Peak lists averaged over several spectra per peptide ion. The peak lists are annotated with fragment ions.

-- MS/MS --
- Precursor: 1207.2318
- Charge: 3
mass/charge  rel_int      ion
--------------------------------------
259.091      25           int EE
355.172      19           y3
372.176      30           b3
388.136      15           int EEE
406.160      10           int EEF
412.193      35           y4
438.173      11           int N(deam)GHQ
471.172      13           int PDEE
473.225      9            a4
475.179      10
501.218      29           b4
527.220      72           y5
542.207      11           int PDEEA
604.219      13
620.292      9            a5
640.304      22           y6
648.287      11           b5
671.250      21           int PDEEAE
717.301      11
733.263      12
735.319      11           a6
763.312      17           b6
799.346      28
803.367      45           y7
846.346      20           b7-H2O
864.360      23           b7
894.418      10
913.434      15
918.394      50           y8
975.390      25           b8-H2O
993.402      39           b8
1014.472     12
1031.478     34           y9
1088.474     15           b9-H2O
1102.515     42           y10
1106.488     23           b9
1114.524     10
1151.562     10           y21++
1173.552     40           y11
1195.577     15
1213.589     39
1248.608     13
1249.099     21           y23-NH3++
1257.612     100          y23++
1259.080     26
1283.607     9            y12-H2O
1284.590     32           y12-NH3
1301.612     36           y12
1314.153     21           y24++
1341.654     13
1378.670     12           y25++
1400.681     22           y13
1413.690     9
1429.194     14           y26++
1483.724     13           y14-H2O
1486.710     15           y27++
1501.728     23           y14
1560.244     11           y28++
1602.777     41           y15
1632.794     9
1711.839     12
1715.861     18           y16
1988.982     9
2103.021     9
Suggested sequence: LEEEFDTEIPDEEAEKITTVQAAIDYIN(deam)GHQA
Assignment confidence: very high
Formula: C157H239N37O61 | Matched intensity: 80% | Backbone bonds with an ion: 22 of 31 | Organism: Escherichia coli

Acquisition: The sample originates from Escherichia coli. Peptides were fragmented with HCD.